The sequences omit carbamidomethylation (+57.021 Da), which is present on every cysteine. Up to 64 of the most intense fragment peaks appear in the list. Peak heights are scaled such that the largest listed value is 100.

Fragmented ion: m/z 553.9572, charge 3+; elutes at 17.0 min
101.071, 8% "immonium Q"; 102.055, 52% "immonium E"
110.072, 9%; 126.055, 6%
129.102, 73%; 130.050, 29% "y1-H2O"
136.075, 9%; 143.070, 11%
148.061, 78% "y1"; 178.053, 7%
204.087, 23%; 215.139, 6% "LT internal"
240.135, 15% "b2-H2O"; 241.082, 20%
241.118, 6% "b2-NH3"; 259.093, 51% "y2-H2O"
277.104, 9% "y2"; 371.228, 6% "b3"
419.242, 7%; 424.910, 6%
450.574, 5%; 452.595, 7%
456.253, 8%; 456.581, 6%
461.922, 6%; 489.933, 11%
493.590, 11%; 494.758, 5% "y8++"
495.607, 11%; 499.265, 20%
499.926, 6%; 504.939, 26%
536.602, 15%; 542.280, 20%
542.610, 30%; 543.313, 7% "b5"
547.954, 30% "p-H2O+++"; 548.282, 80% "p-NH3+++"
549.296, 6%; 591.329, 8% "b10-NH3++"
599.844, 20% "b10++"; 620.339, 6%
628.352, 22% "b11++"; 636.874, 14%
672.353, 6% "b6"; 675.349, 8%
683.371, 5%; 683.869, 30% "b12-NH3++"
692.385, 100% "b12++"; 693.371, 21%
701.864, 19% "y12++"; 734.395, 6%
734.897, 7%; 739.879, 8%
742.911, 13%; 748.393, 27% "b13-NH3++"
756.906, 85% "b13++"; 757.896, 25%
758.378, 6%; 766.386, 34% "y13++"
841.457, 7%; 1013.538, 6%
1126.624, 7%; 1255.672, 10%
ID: KELTAEKRLEGQEE, 99%
Mods: none
Monoisotopic mass: 1658.8475 Da
Error: +1.3 ppm
Bonds covered: 9 of 13
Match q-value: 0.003
From protein: Chromogranin-A (CHGA, P10645)
Protein's organism: Homo sapiens
Order not fixed by the main ion series: T4-A5, K7-E10

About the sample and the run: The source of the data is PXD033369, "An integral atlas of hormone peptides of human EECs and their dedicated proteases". The biological source of the sample is Homo sapiens. Was there a digestion step? No, the peptides were measured without protease treatment. Data acquired on Orbitrap Exploris 480.